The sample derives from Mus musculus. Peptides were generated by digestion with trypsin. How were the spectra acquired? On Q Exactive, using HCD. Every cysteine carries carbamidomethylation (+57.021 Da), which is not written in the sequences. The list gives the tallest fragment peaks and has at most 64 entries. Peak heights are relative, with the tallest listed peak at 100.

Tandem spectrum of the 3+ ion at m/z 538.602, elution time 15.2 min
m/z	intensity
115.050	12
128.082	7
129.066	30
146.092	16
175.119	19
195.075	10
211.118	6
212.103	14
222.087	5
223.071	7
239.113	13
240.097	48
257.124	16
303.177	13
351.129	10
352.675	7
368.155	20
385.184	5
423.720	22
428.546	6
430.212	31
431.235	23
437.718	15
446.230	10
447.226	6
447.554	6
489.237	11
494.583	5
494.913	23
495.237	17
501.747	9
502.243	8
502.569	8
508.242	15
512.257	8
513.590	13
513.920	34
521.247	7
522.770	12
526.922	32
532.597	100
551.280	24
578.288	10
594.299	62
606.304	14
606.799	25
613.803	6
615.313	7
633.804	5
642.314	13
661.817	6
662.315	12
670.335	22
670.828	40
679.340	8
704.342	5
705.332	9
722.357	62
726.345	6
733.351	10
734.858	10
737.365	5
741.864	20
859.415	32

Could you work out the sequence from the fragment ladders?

The uncharged mass of the precursor at m/z 538.602 (3+) is 1612.784 Da.

We read the y series from the C-terminus, starting from water plus a proton (19.018):
y1 175.119: +156.101 = R
y2 303.177: +128.058 = Q
y3 431.235: +128.058 = Q
y4 594.299: +163.064 = Y
y5 722.357: +128.058 = Q
y6 859.415: +137.058 = H
Mass difference, last y ion to MH+: 754.38 = a stretch that the mass alone does not identify

b series (read from the N-terminus; start 1.007, a proton):
b2 257.124: +256.117 = perhaps Q + Q
b3 385.184: +128.060 = Q

Joining the ladders at b 385.184 and y 859.415: 370.20 = a stretch that the mass alone does not identify

Combined: [256.117 Da]Q[370.20 Da]HQYQQR. These steps give only the mass of each gap.

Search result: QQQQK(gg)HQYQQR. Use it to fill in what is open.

QQ weighs 256.117, for the gap of 256.117.
QK(gg) weighs 370.196, for the gap of 370.20.
Its calculated mass is 1612.782 Da, and the precursor gives 1612.784.

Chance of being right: 99%
Interpreted peaks:
532.597 → parent-H2O(3+)
722.357 → y5
594.299 → y4
240.097 → b2-NH3
670.828 → y9-NH3(2+)
859.415 → y6
430.212 → y6(2+)
606.799 → y8-NH3(2+)
551.280 → y7(2+)
431.235 → y3
368.155 → b3-NH3
175.119 → y1
257.124 → b2
437.718 → b6-H2O(2+)
239.113 → b2-H2O
303.177 → y2
734.858 → y10-NH3(2+)
705.332 → y5-NH3
501.747 → b7-H2O(2+)
502.243 → b7-NH3(2+)
679.340 → y9(2+)
615.313 → y8(2+)
385.184 → b3
737.365 → b5-H2O